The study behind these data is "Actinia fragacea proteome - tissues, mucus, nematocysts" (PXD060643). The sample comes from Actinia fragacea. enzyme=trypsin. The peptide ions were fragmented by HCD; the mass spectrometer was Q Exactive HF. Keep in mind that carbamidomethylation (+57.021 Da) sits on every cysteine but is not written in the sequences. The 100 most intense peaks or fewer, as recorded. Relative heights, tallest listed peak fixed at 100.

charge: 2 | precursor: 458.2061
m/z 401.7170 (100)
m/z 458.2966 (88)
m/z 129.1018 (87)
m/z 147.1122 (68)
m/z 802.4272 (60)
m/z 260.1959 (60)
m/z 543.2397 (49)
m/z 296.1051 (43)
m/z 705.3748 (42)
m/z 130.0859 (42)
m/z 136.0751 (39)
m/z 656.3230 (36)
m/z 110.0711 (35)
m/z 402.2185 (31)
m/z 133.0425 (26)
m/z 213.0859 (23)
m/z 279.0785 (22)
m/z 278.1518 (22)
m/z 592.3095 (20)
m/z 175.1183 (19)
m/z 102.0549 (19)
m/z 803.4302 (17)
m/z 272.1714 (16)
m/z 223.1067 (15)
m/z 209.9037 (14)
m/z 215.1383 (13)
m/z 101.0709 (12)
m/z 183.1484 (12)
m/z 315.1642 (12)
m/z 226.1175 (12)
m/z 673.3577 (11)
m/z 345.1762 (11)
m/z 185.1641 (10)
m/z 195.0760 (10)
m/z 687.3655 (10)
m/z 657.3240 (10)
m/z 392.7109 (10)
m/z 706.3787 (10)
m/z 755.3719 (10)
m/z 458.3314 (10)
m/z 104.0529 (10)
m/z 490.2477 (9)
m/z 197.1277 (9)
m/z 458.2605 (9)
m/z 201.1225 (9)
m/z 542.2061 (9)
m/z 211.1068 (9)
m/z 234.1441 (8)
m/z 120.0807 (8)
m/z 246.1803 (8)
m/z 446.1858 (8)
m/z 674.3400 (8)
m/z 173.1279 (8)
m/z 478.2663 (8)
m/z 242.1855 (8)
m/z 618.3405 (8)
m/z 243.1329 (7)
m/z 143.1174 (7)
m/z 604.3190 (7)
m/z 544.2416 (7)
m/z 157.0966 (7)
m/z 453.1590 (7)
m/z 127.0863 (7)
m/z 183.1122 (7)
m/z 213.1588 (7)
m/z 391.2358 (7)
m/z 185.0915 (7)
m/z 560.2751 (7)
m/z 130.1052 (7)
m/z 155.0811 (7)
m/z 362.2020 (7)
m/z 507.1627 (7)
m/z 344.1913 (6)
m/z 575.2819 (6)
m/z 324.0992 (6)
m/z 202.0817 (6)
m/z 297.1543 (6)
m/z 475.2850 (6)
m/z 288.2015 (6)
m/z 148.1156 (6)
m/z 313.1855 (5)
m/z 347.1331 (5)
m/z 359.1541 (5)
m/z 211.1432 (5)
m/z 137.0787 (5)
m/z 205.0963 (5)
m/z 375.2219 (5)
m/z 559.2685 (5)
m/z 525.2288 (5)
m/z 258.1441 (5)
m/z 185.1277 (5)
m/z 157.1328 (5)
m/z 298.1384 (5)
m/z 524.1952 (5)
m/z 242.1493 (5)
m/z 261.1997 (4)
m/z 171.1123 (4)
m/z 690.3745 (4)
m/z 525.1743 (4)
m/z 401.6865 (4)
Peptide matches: {"CYNSIMK": "very high"}
Mods: only the fixed ones | Precursor mass error: -1.5 ppm | Matched intensity: 28% | Cleavages seen: 6 of 6 | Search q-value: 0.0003 | Neutral mass: 914.398 Da | Stretches of unproven order: none
Peaks accounted for: 104.05 imm. M | 129.10 y1-18 | 130.09 y1-17 | 130.11 y1-18 isotope | 133.04 a1 | 136.08 imm. Y | 137.08 imm. Y isotope | 147.11 y1 | 148.12 y1 isotope | 278.15 y2 | 296.11 a2 | 297.15 internal NSI-18 | 315.16 internal NSI | 324.10 b2 | 391.24 y3 | 478.27 y4 | 507.16 b4-18 | 525.17 b4 | 575.28 y5-17 | 592.31 y5 | 755.37 y6